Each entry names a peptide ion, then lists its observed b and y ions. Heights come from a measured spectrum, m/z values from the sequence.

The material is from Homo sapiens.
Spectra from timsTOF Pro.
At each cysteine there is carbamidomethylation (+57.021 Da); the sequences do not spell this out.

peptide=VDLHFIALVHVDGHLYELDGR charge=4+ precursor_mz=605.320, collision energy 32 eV
347.167 48 y3
433.224 66 y7++
460.251 58 y4
501.754 91 y8++
530.265 94 y9++
573.327 52 b10++
587.778 53 y10++
589.294 100 y5
612.314 43 b5
622.861 42 b11++
637.312 49 y11++
680.375 62 b12++
705.842 38 y12++
708.885 41 b13++
725.398 11 b6
752.357 63 y6
755.376 11 y13++
777.415 25 b14++
796.435 10 b7
847.436 11 y15++
903.979 63 y16++
1008.588 51 b9
1059.522 33 y9

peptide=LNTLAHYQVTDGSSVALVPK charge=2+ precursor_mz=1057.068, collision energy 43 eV
244.166 100 y2
329.182 15 b3
343.234 37 y3
456.318 72 y4
513.303 72 b5
626.424 71 y6
650.362 58 b6
1040.552 48 b9
1073.584 31 y11
1256.627 15 b11
1487.713 17 b14
1657.818 35 b16

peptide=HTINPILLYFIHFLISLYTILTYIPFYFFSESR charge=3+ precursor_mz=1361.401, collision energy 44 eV
391.194 41 y3
478.226 30 y4
676.378 14 b6
772.362 14 y6
861.990 63 b14++
902.546 53 b8
918.532 86 b15++
1018.590 53 b17++
1082.494 68 y8
1100.122 100 b18++
1150.646 34 b19++
1179.547 14 y9
1207.188 59 b20++
1263.730 47 b21++
1314.254 30 b22++
1395.785 62 b23++
1452.327 87 b24++
1556.742 37 y12
1669.826 46 y13

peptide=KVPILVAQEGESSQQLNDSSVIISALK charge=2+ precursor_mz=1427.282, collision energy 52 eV
418.266 60 y4
438.307 89 b4
531.350 100 y5
644.434 34 y6
650.460 92 b6
721.497 74 b7
830.535 55 y8
849.556 58 b8
917.567 17 y9

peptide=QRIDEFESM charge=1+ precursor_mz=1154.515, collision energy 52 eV
285.167 51 b2
398.251 11 b3
513.278 99 b4
642.321 100 b5
789.389 11 b6
870.355 41 y7
918.432 11 b7
1005.464 23 b8

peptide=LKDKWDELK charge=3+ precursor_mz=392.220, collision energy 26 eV
242.186 47 b2
260.197 57 y2
336.197 100 b5++
357.213 11 b3
389.239 53 y3
393.711 93 b6++
409.724 59 y6++
485.308 55 b4
504.266 61 y4
531.285 23 y8++
671.388 10 b5
690.346 42 y5
818.441 36 y6
933.468 34 y7

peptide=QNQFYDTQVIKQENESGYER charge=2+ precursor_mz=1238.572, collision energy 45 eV
518.236 26 b4
611.278 22 y5
1111.465 11 y9
1124.501 56 b9
1237.585 36 b10
1239.560 100 y10

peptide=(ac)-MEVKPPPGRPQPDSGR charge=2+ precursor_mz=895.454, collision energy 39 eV
303.101 98 b2
319.172 100 y3
402.169 56 b3
627.317 60 b5
756.363 23 y7
821.423 71 b7
1260.644 98 y12
1615.790 21 b15